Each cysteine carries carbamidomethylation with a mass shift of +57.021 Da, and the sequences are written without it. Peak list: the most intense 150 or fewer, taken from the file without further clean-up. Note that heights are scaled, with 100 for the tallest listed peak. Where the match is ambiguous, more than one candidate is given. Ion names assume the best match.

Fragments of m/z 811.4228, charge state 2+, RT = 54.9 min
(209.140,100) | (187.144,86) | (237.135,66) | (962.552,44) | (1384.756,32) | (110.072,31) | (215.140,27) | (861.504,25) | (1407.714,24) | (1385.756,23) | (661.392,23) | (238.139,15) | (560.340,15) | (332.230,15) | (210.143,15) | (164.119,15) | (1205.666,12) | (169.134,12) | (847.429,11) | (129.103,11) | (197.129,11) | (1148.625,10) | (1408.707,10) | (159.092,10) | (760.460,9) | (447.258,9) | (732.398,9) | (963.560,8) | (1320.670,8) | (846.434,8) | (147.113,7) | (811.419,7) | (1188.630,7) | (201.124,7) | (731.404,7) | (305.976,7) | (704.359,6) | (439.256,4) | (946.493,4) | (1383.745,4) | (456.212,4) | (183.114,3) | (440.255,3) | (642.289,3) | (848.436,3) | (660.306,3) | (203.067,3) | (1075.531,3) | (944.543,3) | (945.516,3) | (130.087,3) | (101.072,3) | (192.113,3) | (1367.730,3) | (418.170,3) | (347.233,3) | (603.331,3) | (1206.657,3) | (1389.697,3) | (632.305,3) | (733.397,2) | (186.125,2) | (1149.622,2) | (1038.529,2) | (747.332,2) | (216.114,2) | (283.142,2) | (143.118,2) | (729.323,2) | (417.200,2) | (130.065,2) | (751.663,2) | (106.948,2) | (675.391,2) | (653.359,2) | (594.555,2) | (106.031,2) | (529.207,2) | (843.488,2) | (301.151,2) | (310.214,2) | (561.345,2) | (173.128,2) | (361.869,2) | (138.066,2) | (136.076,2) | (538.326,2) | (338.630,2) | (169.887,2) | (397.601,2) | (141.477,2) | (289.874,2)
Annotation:
147.11 y1
332.23 y3
447.26 y4
560.34 y5
661.39 y6
760.46 y7
861.50 y8
962.55 y9
1148.63 y10
1205.67 y11
603.33 y11++
1320.67 y12
1407.71 y13
704.36 y13++
215.14 b2
417.20 b4
660.31 b6
129.10 y1-H2O
130.09 y1-NH3
843.49 y8-H2O
944.54 y9-H2O
945.52 y9-NH3
1188.63 y11-NH3
1389.70 y13-H2O
197.13 b2-H2O
456.21 b5-H2O
642.29 b6-H2O
187.14 a2
632.31 a6
173.13 int. LS-CO
183.11 int. LS-H2O
186.13 int. GK
201.12 int. LS
203.07 int. SD
301.15 int. DGK
159.09 W immonium
561.35 y5 isotope
963.56 y9 isotope
1149.62 y10 isotope
1408.71 y13 isotope
Ranking: {"TLSDGWTTVTIDGKK": "firm, 99%"}
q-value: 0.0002
Source protein: Methionine aminopeptidase (map1, Q18CI4)
Organism: Clostridioides difficile
Precursor neutral mass: 1620.831 Da

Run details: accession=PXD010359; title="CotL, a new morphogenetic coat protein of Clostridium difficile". Derived from Clostridioides difficile 630. Peptides were produced with trypsin as the protease. Note that the data were acquired on Q Exactive HF with HCD fragmentation.